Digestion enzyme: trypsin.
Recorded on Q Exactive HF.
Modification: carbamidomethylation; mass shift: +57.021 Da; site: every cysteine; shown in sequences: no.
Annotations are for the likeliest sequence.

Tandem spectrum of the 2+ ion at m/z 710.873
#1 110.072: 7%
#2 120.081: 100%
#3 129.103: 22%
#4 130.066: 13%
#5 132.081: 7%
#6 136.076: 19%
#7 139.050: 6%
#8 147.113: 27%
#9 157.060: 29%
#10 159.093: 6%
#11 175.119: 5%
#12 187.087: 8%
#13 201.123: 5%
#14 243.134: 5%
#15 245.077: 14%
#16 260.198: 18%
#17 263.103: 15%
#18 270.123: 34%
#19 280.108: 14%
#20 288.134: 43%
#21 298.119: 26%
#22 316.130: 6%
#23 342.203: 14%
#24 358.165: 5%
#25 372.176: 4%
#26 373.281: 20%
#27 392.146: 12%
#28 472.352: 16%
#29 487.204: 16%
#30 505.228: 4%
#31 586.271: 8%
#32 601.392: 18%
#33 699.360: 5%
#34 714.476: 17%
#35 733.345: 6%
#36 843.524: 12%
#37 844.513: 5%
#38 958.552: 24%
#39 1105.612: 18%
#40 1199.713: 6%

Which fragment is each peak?
m/z 120.081: imm. F
m/z 129.103: y1-H2O
m/z 147.113: y1
m/z 159.093: imm. W
m/z 243.134: int. EL
m/z 245.077: int. DE
m/z 260.198: y2
m/z 263.103: int. FD
m/z 288.134: a2
m/z 298.119: b2-H2O
m/z 316.130: b2
m/z 342.203: int. LEV
m/z 372.176: int. ELE
m/z 373.281: y3
m/z 392.146: int. FDE
m/z 472.352: y4
m/z 487.204: int. DELE
m/z 505.228: int. FDEL
m/z 601.392: y5
m/z 714.476: y6
m/z 843.524: y7
m/z 958.552: y8
m/z 1105.612: y9

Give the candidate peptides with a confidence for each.
EWFDELEVLLK (0.99)